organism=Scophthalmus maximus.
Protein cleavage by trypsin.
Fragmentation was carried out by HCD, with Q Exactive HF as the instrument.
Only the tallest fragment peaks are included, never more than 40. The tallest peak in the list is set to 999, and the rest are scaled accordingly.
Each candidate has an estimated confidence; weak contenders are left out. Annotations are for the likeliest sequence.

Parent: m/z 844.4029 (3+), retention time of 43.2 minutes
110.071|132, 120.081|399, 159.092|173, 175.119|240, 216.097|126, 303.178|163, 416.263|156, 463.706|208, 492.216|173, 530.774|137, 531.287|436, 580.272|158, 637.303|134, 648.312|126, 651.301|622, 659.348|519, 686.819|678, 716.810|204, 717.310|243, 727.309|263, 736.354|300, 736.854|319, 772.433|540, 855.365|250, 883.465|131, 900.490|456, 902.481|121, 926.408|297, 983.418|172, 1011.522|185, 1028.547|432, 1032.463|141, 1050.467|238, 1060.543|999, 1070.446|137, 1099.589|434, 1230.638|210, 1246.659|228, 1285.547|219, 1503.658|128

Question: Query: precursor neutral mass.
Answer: It comes to 2530.187 Da, via (m/z − 1.00728) × 3.

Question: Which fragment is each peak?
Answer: y1 175.119, y2 303.178, y3 416.263, y4 531.287, y5 659.348, y6 772.433, y7 900.490, y8 1028.547, y9 1099.589, y10 1246.659, b5 580.272, b6 727.309, b7 855.365, b8 926.408, b8++ 463.706, b9 983.418, b9++ 492.216, b10 1070.446, b12 1285.547, b13++ 716.810, b14 1503.658, y7-NH3 883.465, y8-NH3 1011.522, internal-SQ 216.097, H immonium 110.071, F immonium 120.081, b13++ M+1 717.310

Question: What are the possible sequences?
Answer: HLDDVM(ox)QAGSSQFAQQLQDLQR, probability 0.99

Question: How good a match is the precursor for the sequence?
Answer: Theoretical m/z 844.4030; mass error -0.1 ppm.

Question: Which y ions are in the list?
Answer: y1, y2, y3, y4, y5, y6, y7, y8, y9 and y10.